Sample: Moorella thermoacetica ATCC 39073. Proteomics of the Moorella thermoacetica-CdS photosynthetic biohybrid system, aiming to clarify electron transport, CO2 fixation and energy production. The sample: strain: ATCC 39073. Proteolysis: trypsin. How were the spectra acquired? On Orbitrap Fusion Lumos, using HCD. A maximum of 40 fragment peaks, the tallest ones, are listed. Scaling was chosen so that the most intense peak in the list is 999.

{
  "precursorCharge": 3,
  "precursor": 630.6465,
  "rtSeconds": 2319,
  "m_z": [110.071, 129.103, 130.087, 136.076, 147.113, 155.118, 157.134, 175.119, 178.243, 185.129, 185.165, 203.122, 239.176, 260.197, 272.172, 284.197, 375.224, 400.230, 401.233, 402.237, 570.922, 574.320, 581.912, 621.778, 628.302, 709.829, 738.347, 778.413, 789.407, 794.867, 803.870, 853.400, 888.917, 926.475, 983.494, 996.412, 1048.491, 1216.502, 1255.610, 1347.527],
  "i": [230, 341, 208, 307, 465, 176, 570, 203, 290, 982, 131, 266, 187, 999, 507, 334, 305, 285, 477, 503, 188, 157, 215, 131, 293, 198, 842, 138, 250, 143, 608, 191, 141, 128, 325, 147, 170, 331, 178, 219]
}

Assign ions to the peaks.
147.113: y1 | 260.197: y2 | 375.224: y3 | 574.320: y5 | 789.407: y7 | 926.475: y8 | 983.494: y9 | 1255.610: y12 | 628.302: y12++ | 709.829: y13++ | 738.347: y14++ | 803.870: y15++ | 853.400: y16++ | 888.917: y17++ | 185.129: b2 | 284.197: b3 | 129.103: y1-H2O | 130.087: y1-NH3 | 794.867: y15-H2O++ | 157.134: a2 | 110.071: immonium H | 136.076: immonium Y

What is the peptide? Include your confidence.
IAVMGYGSQGHSQAQN[Deamidated]LK
Assignment confidence: 0.98

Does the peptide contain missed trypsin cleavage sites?
No, none.

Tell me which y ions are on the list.
y1, y2, y3, y5, y7, y8, y9, y12, y13, y14, y15, y16 and y17.

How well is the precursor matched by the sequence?
The expected m/z is 630.6440, making the error +4.0 ppm.

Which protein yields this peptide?
Ketol-acid reductoisomerase (NADP(+)) (ilvC, Q2RIS6), residues 20 to 37 (not unique: other genes encoding it, 2).